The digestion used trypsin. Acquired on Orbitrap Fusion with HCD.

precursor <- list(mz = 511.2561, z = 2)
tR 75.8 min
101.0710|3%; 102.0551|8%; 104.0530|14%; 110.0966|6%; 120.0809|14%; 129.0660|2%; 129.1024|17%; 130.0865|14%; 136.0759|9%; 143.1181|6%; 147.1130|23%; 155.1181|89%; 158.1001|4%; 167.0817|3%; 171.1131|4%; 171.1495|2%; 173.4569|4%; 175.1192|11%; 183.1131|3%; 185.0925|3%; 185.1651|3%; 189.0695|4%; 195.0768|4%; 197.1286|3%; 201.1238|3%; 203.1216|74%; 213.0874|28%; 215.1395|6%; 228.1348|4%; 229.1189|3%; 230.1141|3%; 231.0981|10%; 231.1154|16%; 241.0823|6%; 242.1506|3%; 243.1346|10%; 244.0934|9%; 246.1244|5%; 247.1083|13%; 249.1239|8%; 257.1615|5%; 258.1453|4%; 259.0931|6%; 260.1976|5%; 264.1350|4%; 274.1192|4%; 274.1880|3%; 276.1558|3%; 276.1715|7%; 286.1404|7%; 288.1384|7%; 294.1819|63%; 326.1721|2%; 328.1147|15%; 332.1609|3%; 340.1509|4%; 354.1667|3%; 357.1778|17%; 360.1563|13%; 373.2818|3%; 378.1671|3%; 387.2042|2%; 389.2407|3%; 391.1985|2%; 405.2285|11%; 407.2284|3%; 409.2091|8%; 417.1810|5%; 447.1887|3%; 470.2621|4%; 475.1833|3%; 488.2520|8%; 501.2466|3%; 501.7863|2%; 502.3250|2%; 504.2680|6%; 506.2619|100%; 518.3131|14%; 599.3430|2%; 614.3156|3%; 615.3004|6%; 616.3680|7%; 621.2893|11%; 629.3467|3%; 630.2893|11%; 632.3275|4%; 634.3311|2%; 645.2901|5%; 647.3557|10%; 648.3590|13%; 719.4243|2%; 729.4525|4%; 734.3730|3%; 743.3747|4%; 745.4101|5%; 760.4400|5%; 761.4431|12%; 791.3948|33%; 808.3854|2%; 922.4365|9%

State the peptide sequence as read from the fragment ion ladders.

Precursor (2+) at m/z 511.2561: neutral mass 1020.498 Da.

y ladder, read from the C-terminal end, beginning with water plus a proton (19.018):
y1 147.1130: +128.0952 = K
y2 294.1819: +147.0689 = F
y3 409.2091: +115.0272 = D
y4 506.2619: +97.0528 = P
y5 621.2893: +115.0274 = D
y6 734.3730: +113.0837 = L/I
y7 791.3948: +57.0218 = G
y8 922.4365: +131.0417 = M
Interval from the last y ion to the full peptide (MH+): 99.07 = V

b ladder from the N-terminus, baseline proton = 1.007:
b2 231.1154: +230.1081 = a mass that would fit E + T, or M + V
b3 288.1384: +57.0230 = G

Sequence matched: VMGIDPDFK (theoretical mass 1020.495 Da). Telling L from I takes more than these masses.

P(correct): 0.99
Identified fragments: 147.1130 y1 | 294.1819 y2 | 409.2091 y3 | 506.2619 y4 | 621.2893 y5 | 734.3730 y6 | 791.3948 y7 | 922.4365 y8 | 231.1154 b2 | 288.1384 b3 | 129.1024 y1-H2O | 130.0865 y1-NH3 | 276.1715 y2-H2O | 391.1985 y3-H2O | 488.2520 y4-H2O | 203.1216 a2 | 143.1181 internal GI-CO | 171.1131 internal GI | 185.0925 internal DP-CO | 189.0695 internal MG | 201.1238 internal ID-CO | 213.0874 internal DP | 229.1189 internal ID | 286.1404 internal GID | 326.1721 internal IDP | 328.1147 internal DPD | 360.1563 internal PDF | 417.1810 internal MGID | 475.1833 internal DPDF | 104.0530 imm. M | 120.0809 imm. F
Probably mixed in: EELEIMVR [z=2] - 175.1192 y1 | 259.0931 b2 | 274.1880 y2 | 405.2285 y3 | 518.3131 y4 | 647.3557 y5 | 760.4400 y6